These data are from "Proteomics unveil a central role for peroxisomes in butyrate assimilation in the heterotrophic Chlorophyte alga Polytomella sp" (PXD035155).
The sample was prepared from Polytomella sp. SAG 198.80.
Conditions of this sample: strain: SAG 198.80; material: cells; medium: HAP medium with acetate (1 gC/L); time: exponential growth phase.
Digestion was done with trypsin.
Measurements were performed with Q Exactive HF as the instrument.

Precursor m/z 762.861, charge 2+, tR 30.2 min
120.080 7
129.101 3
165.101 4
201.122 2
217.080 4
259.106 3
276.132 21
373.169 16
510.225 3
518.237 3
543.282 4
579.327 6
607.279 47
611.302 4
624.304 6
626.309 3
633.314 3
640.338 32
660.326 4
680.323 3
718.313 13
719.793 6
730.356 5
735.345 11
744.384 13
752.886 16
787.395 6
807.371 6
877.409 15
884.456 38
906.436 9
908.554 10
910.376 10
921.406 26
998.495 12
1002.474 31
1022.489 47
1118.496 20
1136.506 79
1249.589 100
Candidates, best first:
  FQINTWQPHPGEA (confidence 0.99)
Modifications: none; Molecular formula: C70H97N19O20; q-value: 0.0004; Source protein: Uncharacterized protein (PPAR00522_LOCUS2276, A0A7S0ULA3); Residues: 220-232; Order taken from the database: F1-Q2, N4-T5, G11-A13
Marked peaks: {"imm(F)": 120.080, "b2-NH3": 259.106, "b2": 276.132, "y4": 373.169, "y5": 510.225, "y6": 607.279, "y12-H2O(2+)": 680.323, "y7-NH3": 718.313, "y7": 735.345, "y8": 921.406, "y10-H2O": 1118.496, "y10": 1136.506, "b10": 1249.589}